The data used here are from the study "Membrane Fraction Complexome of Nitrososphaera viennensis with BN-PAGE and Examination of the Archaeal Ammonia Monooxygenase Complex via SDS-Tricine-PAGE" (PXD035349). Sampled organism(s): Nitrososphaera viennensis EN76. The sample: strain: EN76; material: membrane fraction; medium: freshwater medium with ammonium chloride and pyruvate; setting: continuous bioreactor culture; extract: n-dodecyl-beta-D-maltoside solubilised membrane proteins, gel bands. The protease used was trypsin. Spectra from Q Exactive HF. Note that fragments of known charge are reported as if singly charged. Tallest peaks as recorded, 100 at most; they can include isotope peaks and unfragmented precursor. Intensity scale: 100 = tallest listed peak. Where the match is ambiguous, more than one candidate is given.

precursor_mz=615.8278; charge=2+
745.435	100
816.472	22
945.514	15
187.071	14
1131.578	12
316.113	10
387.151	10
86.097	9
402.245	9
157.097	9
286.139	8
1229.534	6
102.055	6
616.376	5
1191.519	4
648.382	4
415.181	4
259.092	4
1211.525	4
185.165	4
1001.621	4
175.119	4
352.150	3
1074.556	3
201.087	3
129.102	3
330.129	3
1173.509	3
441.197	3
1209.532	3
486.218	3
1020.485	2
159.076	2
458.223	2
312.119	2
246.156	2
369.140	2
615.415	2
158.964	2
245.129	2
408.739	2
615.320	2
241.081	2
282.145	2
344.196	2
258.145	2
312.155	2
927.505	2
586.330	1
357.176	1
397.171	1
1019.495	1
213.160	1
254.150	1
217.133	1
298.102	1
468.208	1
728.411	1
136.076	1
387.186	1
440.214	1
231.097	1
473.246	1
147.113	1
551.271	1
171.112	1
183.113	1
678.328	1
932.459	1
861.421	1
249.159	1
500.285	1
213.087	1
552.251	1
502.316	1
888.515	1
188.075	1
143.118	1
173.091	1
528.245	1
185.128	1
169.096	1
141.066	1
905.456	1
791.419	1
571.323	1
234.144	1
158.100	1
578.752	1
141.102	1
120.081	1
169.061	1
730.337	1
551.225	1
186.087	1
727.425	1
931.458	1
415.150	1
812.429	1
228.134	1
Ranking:
1) VGEEAPFVGVAR, almost certain, 99%
PTMs: none; Formula: C55H87N15O17; Precursor mass error: +0.5 ppm
Fragment ions: Imm-E at 102.055; Imm-F at 120.081; a2 at 129.102; internal AP-CO at 141.102; internal VA-CO at 143.118; b2 at 157.097; b2 isotope at 158.100; internal GE-CO at 159.076; internal GE-H2O at 169.061; internal AP at 169.096; internal VA at 171.112; internal EA-CO at 173.091; y1 at 175.119; internal GE at 187.071; internal GE isotope at 188.075; internal EA at 201.087; internal PF-CO at 217.133; internal GVA at 228.134; internal EE-CO at 231.097; internal EE-H2O at 241.081; internal PF at 245.129; y2 at 246.156; a3 at 258.145; internal EE at 259.092; b3 at 286.139; internal GEE-H2O at 298.102; internal EEA-H2O at 312.119; internal GEE at 316.113; internal EEA at 330.129; internal PFV at 344.196; internal GEEA at 387.151; a4 at 387.186; b4-H2O at 397.171; y4 at 402.245; y8 2+ at 408.739; b4 at 415.181; a5 at 458.223; b5-H2O at 468.208; b5 at 486.218; internal PFVGV at 500.285; internal PFVGVA at 571.323; y6 at 648.382; y7-NH3 at 728.411; b7 at 730.337; y7 at 745.435; y8 at 816.472; y9-H2O at 927.505; y9 at 945.514; y10 at 1074.556; y11 at 1131.578